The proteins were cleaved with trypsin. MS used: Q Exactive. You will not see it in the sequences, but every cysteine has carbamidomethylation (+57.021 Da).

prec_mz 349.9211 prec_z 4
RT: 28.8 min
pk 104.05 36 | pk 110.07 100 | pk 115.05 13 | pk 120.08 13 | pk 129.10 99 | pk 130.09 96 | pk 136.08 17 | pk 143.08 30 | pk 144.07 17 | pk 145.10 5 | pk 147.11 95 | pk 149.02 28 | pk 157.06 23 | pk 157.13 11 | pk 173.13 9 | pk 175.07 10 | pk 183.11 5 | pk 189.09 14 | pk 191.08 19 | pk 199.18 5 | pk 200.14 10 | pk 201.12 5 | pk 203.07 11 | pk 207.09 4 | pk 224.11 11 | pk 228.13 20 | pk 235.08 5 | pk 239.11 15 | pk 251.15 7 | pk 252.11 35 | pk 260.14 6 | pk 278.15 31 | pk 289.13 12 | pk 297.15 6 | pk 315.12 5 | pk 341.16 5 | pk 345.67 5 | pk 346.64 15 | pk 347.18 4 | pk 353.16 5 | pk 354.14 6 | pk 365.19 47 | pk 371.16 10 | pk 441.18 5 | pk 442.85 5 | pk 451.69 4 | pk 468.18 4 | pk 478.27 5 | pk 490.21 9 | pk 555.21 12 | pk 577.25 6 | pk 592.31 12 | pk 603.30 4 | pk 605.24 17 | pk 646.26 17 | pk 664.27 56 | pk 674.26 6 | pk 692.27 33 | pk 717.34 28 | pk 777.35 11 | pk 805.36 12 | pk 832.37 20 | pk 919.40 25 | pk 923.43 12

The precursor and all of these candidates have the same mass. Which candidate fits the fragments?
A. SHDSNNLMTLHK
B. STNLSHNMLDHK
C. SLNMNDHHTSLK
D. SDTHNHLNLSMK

(D)
Matched b and y ions per candidate: 1 for A, 2 for B, 2 for C and 12 for D.

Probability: 99%
Ion assignments: 147.11 -> y(1) | 278.15 -> y(2) | 365.19 -> y(3) | 478.27 -> y(4) | 592.31 -> y(5) | 203.07 -> b(2) | 441.18 -> b(4) | 555.21 -> b(5) | 692.27 -> b(6) | 346.64 -> b(6)++ | 805.36 -> b(7) | 919.40 -> b(8) | 129.10 -> y(1)-H2O | 130.09 -> y(1)-NH3 | 260.14 -> y(2)-H2O | 347.18 -> y(3)-H2O | 674.26 -> b(6)-H2O | 451.69 -> b(8)-NH3++ | 175.07 -> a(2) | 664.27 -> a(6) | 173.13 -> internal-LS-CO | 183.11 -> internal-LS-H2O | 200.14 -> internal-LN-CO | 201.12 -> internal-LS | 224.11 -> internal-HN-CO | 228.13 -> internal-LN | 239.11 -> internal-TH | 251.15 -> internal-HL | 252.11 -> internal-HN | 353.16 -> internal-THN | 354.14 -> internal-DTH | 468.18 -> internal-DTHN | 490.21 -> internal-THNH | 104.05 -> imm. M | 110.07 -> imm. H